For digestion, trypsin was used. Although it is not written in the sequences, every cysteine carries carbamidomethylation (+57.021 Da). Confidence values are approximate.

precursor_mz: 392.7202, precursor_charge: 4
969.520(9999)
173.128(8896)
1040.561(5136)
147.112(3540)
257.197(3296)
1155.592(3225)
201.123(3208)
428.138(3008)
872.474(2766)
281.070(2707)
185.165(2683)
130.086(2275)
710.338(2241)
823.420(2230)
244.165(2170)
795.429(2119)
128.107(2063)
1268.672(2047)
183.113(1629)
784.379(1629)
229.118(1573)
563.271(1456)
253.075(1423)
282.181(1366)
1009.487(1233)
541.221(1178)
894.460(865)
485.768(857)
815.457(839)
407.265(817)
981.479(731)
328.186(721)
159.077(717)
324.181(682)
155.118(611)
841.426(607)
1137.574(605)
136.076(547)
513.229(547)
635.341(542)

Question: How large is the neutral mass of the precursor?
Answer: 1566.852 Da, calculated as (m/z − 1.00728) × 4.

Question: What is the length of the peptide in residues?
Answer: It contains 14 residues.

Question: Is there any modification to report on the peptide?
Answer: No reportable modification.

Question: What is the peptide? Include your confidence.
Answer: VTVIDAPGHRDFIK (prob. 99%)

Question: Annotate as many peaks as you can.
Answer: 130.086: y1-17 | 147.112: y1 | 173.128: a2 | 183.113: b2-18 | 201.123: b2 | 229.118: int(ID) | 282.181: b3-18 | 328.186: int(VID) | 407.265: y3 | 563.271: int(PGHRD) | 710.338: int(PGHRDF) | 815.457: y6 | 872.474: y7 | 969.520: y8 | 1040.561: y9 | 1137.574: y10-18 | 1155.592: y10 | 1268.672: y11

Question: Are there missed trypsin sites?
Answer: 1, C-terminal to R10.

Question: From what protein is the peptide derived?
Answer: Elongation factor 1-alpha (TEF, Q09069), residues 88 to 101.

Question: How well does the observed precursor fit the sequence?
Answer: By calculation the m/z is 392.7202, which means an error of -0.1 ppm.